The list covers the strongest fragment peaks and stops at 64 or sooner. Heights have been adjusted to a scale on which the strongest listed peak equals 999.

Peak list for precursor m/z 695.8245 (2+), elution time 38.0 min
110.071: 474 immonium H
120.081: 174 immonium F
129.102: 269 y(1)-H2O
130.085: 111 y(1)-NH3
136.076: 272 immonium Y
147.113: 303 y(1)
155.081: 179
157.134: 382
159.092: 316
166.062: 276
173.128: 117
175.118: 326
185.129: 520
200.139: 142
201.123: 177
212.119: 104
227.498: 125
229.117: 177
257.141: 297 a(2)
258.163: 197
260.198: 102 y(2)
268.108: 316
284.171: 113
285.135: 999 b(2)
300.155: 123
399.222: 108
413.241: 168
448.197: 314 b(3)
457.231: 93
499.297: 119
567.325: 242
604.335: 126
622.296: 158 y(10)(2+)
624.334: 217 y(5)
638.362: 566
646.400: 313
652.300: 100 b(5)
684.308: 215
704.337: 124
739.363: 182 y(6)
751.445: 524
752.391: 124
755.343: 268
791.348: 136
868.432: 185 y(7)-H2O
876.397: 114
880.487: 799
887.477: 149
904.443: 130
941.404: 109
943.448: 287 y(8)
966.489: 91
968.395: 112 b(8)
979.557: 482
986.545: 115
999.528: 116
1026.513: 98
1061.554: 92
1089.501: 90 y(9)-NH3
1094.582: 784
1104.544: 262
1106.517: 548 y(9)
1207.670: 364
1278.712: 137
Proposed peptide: FHYGFN(+0.98)SNYLK, 0.95
Modifications: deamidation on N6
Elemental formula: C67H87N15O18
Share of listed intensity explained: 33%
Bonds covered: 8 of 10
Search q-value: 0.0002
Protein match: Epoxide hydrolase 1 (EPHX1, A0A3Q1M9R4)
Species: Bos taurus

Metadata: Origin (species): Bos taurus. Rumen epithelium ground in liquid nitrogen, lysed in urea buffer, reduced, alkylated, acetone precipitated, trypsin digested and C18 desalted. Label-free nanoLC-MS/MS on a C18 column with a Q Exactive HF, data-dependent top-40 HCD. Recorded for this sample: strain: Holstein; material: rumen epithelium. Proteins were digested with trypsin. Tandem mass spectra were obtained on Q Exactive HF by means of HCD fragmentation.